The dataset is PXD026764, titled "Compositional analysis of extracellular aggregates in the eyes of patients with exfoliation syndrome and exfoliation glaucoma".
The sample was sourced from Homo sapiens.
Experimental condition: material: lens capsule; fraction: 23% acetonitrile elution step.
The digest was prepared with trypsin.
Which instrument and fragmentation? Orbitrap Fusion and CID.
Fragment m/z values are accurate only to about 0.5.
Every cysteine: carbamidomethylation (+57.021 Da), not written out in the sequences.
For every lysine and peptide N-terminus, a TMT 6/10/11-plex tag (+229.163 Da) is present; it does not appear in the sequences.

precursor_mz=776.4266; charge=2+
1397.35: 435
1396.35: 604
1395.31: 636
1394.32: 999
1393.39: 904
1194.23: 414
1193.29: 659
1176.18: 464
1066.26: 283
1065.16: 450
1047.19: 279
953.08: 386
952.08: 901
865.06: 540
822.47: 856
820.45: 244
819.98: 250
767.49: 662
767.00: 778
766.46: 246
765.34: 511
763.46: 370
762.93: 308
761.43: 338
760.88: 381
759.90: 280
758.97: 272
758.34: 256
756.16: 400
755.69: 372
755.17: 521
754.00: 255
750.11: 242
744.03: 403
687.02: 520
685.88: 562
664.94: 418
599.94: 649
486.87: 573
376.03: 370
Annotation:
ion	m/z
y1	376.03
b3	486.87
b4	599.94
y3	664.94
precursor-H2O^2	767.00
y5	865.06
y6	952.08
y6 13C	953.08
b8	1047.19
y7	1065.16
y7 13C	1066.26
b9	1176.18
y9	1193.29
y9 13C	1194.23
Match: EGALSSLCEK
Estimated probability: 99%
Other candidates: none
PTMs: only the fixed ones
Formula: C60[13C]8H116N14[15N]2O22S
Precursor error: +0.4 ppm
Bond coverage: 7 of 9
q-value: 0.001
Protein match: Laminin subunit beta-2 (LAMB2, P55268)
Location: 836-845
Neutral mass: 1550.839 Da
Specificity: one end was not made by the enzyme